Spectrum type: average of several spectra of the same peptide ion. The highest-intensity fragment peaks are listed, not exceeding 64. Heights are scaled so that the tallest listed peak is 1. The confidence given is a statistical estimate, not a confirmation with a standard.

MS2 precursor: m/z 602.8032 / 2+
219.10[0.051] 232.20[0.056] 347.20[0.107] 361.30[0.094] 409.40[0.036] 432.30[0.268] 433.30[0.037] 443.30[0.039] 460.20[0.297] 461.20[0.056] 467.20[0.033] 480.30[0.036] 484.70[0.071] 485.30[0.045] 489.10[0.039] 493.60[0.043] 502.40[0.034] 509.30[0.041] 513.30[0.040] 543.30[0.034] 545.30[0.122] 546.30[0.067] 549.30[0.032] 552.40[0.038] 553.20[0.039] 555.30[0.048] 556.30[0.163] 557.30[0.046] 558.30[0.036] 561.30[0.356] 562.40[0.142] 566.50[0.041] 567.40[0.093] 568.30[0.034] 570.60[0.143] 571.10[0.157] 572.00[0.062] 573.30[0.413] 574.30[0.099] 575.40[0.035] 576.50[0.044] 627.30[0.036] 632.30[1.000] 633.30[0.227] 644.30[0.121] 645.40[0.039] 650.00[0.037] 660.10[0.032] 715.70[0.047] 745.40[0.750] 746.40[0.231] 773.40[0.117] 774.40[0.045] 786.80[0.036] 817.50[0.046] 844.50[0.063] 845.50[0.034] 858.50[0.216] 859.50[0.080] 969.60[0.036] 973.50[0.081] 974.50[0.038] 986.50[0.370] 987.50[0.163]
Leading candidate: AM[+15.9949]QLIAEAEGR [secure]
Modified residues: oxidation on M2
Molecular formula: C49H85N15O18S
Share of listed intensity explained: 82%
Taxon: Escherichia coli
Stretches of unproven order: G10-R11
Ions assigned: y2+ 232.20; y3+ 361.30; y4+ 432.30; y5+ 561.30; y6+ 632.30; y7+ 745.40; y8+ 858.50; y9+ 986.50; y10++ 567.40; b2+ 219.10; b3+ 347.20; b4+ 460.20; b5+ 573.30; b6+ 644.30; b7+ 773.40; b8+ 844.50; b9+ 973.50; y5-H2O+ 543.30; y9-NH3+ 969.60; b4-NH3+ 443.30; b5-H2O+ 555.30; b5-NH3+ 556.30; b6-NH3+ 627.30; a5+ 545.30; y4+ 13C 433.30; b4+ 13C 461.20; b5-NH3+ 13C 557.30; y5+ 13C 562.40; b5+ 13C 574.30; y6+ 13C 633.30; b6+ 13C 645.40; y7+ 13C 746.40; b7+ 13C 774.40; b8+ 13C 845.50; y8+ 13C 859.50; b9+ 13C 974.50; y9+ 13C 987.50

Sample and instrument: The origin of the sample is Escherichia coli. Fragmented using CID. The fragment scans are low resolution (about ±0.5 m/z).